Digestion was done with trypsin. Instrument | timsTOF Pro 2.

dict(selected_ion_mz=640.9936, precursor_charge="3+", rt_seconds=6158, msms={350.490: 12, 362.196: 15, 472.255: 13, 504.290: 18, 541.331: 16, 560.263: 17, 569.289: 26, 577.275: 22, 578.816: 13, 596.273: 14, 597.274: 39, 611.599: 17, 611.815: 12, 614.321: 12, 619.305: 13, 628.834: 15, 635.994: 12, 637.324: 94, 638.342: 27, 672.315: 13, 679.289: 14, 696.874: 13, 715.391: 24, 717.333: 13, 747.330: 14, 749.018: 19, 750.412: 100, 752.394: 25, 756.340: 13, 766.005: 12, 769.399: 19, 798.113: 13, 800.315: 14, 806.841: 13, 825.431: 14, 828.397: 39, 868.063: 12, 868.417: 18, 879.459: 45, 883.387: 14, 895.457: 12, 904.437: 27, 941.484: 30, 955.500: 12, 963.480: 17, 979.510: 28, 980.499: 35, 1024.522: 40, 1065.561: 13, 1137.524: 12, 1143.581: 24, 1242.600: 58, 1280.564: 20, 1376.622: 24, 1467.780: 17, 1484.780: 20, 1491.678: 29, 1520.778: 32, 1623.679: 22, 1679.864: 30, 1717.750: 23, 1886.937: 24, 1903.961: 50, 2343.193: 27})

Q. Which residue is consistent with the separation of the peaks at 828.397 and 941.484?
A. That is a gap of 113.087, so it matches leucine or isoleucine (L/I) (residue mass 113.084).

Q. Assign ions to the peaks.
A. 637.324 -> y5+ | 750.412 -> y6+ | 879.459 -> y7+ | 980.499 -> y8+ | 1679.864 -> y13+ | 904.437 -> y14++ | 828.397 -> b6+ | 941.484 -> b7+ | 472.255 -> y4-H2O+ | 963.480 -> y8-NH3+ | 895.457 -> y14-H2O++ | 1024.522 -> b8-H2O+ | 577.275 -> b9-H2O++

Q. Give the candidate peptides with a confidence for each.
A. LQDREWLTELFQQSK
Confidence: 99%

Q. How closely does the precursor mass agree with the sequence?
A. From the calculated m/z, 640.9987, an error of -7.9 ppm follows.

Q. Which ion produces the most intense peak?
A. Ion: y6+. m/z: 750.412. Corresponds to the last 6 residues (LFQQSK), charge 1+.

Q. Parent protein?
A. Eukaryotic translation initiation factor 4 gamma 2 (EIF4G2, P78344), residues 684 to 698.

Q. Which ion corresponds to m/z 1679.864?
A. mz=1679.864; ion=y13+; description=the last 13 residues (DREWLTELFQQSK), charge 1+